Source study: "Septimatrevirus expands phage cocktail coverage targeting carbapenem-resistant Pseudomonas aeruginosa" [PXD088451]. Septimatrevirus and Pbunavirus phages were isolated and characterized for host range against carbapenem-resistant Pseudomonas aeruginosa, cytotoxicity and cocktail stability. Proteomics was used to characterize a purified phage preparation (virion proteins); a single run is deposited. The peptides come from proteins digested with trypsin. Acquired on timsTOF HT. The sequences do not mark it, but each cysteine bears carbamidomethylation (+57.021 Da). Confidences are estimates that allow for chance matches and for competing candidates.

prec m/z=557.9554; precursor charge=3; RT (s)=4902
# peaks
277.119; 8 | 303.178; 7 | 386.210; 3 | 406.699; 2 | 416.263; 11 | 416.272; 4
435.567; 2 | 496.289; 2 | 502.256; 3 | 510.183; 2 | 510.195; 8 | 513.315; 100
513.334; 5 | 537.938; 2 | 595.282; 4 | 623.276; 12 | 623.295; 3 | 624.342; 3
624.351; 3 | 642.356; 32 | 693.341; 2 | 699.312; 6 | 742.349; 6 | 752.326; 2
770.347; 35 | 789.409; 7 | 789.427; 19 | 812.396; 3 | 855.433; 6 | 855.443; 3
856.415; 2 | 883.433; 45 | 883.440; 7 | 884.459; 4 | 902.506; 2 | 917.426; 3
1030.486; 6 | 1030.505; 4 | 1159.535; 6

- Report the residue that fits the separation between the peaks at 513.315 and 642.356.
  Observed difference: 129.041. Matching residue: glutamate (E). Residue mass: 129.043.

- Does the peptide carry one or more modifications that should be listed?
  No reportable modification.

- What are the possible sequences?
  AGEHDLFLFEPLAGR
Match confidence: 0.99

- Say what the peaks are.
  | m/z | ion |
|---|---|
| 277.119 | internal-FE |
| 303.178 | y3 |
| 386.210 | y7-H2O 2+ |
| 416.263 | y4 |
| 496.289 | y5-NH3 |
| 510.195 | b5 |
| 513.315 | y5 |
| 595.282 | a6 |
| 623.276 | b6 |
| 624.342 | y6-H2O |
| 642.356 | y6 |
| 742.349 | a7 |
| 770.347 | b7 |
| 789.427 | y7 |
| 855.433 | a8 |
| 883.433 | b8 |
| 902.506 | y8 |
| 1030.505 | b9 |
| 1159.535 | b10 |

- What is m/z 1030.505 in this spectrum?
  The peak at m/z 1030.505 comes from b9, that is, the first 9 residues (AGEHDLFLF), charge 1+.